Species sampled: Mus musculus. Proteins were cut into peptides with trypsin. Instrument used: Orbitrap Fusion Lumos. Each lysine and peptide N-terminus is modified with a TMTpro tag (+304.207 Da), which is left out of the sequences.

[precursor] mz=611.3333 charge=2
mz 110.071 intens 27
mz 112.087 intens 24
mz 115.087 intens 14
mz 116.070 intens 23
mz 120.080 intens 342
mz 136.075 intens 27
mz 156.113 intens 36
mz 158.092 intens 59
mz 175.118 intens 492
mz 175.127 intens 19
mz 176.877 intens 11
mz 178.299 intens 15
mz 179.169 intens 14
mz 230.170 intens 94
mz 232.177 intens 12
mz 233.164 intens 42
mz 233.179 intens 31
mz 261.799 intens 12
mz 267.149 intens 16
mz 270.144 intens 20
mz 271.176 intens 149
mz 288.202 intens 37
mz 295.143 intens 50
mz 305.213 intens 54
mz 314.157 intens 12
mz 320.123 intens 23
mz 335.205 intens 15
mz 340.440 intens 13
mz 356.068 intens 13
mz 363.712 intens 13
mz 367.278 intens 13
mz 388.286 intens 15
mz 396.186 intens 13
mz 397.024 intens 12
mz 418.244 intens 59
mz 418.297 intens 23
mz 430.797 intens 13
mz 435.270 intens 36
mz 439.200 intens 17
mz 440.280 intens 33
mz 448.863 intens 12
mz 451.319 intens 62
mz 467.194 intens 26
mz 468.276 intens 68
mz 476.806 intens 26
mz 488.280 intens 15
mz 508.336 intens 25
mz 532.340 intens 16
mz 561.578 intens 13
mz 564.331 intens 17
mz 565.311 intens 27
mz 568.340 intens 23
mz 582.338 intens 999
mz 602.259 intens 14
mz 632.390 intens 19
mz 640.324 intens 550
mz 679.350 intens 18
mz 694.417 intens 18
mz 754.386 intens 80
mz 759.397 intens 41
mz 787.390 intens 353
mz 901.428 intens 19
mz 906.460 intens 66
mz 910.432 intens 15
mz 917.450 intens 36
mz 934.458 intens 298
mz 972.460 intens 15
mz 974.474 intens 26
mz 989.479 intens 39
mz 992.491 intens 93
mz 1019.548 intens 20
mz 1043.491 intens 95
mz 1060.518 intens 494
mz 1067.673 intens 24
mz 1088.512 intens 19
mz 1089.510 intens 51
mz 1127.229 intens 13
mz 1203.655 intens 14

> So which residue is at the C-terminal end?
The residue is arginine (R).

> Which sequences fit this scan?
#1 YGDFFIR [confident]

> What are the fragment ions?
y_1 175.118, y_2 288.202, y_3 435.270, y_4 582.338, y_6 754.386, b_1 468.276, b_3 640.324, b_4 787.390, b_5 934.458, y_1-NH3 158.092, y_2-NH3 271.176, y_3-NH3 418.244, y_4-H2O 564.331, y_4-NH3 565.311, y_5-H2O 679.350, a_1 440.280, a_4 759.397, a_5 906.460, int(FF-CO) 267.149, int(FF) 295.143, int(GDF) 320.123, int(GDFF) 467.194, imm R-NH3 112.087, imm F 120.080, imm Y 136.075, cleaved tag 305.213

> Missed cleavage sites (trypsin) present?
Zero missed sites.

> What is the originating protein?
Eukaryotic translation initiation factor 3 subunit L (Eif3l, Q8QZY1), residues 539 to 545.

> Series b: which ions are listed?
b1, b3, b4 and b5.